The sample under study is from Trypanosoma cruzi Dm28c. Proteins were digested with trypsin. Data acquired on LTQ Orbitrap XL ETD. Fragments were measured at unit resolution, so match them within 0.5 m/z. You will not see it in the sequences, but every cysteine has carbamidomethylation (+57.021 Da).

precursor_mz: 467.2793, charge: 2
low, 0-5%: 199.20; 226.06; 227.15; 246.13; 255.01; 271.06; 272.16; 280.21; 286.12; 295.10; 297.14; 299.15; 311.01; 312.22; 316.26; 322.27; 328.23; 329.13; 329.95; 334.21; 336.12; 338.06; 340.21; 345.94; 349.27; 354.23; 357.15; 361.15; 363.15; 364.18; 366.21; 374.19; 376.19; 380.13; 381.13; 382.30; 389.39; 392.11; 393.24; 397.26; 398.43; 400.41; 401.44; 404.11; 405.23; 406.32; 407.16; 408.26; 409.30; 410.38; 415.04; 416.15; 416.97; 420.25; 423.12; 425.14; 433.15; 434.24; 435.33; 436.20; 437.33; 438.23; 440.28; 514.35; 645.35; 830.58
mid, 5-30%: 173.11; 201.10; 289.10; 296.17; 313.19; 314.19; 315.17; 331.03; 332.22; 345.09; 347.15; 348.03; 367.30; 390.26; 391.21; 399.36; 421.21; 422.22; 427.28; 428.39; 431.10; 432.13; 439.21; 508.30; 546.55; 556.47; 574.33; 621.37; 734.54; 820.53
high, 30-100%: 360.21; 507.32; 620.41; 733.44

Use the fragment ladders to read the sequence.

Precursor m/z 467.2793 at 2+ works out to 932.544 Da neutral mass.

y series, C-terminal end first, starting from the mass of water plus a proton (19.018):
y2 289.10: +270.08 = perhaps N + R (order unknown)
y3 360.21: +71.11 = A
y4 507.32: +147.11 = F
y5 620.41: +113.09 = L/I
y6 733.44: +113.03 = L/I
y7 820.53: +87.09 = S
End of the y ladder to MH+: 113.02 = L/I

b ladder as read from the N-terminus, with a proton (1.007) as the base:
b2 201.10: +200.09 = perhaps A + E, or L/I + S, or T + V (order unknown)
b3 314.19: +113.09 = L/I
b4 427.28: +113.09 = L/I
b5 574.33: +147.05 = F
b6 645.35: +71.02 = A
Going from the last b ion to the whole peptide (MH+ minus water): 270.19 = perhaps N + R (order unknown)

Partial sequence: LSLLFA(270.08 Da). Read L as L or I.

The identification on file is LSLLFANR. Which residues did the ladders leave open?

The gap of 270.08 is NR, calculated 270.144.
Peptide mass: 932.544 Da (calculated).

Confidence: near certain
Fragment assignments: y4 at 507.32; y5 at 620.41; y3 at 360.21; y6 at 733.44; b4 at 427.28; b3-H2O at 296.17; b3 at 314.19; y4 isotope at 508.30; y6++ at 367.30; b5 at 574.33; y6 isotope at 734.54; y5 isotope at 621.37; y7 at 820.53; b2 at 201.10; y2 at 289.10; b4 isotope at 428.39; a2 at 173.11; y3 isotope at 361.15; b4-H2O at 409.30; b6 at 645.35